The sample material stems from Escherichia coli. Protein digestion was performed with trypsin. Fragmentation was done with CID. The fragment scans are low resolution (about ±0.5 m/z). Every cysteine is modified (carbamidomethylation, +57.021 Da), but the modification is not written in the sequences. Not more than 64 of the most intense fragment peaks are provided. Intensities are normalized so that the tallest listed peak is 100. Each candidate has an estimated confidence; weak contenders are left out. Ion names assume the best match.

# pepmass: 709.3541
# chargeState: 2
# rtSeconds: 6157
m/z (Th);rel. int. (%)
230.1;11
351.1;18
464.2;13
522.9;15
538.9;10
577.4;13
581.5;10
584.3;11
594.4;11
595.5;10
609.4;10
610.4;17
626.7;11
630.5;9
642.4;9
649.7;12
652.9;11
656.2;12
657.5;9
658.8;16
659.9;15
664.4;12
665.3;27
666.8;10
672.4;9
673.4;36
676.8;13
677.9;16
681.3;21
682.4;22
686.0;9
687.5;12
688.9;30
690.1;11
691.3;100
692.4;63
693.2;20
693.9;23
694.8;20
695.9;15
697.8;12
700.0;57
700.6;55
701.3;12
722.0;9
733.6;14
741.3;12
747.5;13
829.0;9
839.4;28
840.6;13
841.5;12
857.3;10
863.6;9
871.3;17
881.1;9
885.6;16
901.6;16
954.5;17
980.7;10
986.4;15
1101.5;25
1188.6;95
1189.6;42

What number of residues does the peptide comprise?
A total of 12 residues.

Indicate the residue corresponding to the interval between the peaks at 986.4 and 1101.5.
Measured gap 115.1 versus residue mass 115.0: a match to aspartate (D).

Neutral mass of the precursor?
The m/z less the proton mass (1.00728), all multiplied by 2, is 1416.694 Da.

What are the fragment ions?
b2 at 230.1 | y3 at 351.1 | y4 at 464.2 | y5 at 577.4 | y11++ at 658.8 | precursor-H2O++ at 700.0 | y7 at 839.4 | y7 iso1 at 840.6 | b8 at 954.5 | y8 at 986.4 | y9 at 1101.5 | y10 at 1188.6 | y10 iso1 at 1189.6

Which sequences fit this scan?
TQSDFFDIIGFK
Estimated probability: 0.99

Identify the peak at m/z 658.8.
What appears at m/z 658.8 is y11++, namely the last 11 residues (QSDFFDIIGFK), charge 2+.

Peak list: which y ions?
y3, y4, y5, y7, y8, y9, y10 and y11.

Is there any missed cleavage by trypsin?
Count: 0.

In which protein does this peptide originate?
Regulator of sigma S factor FliZ (fliZ, P52627), residues 82 to 93.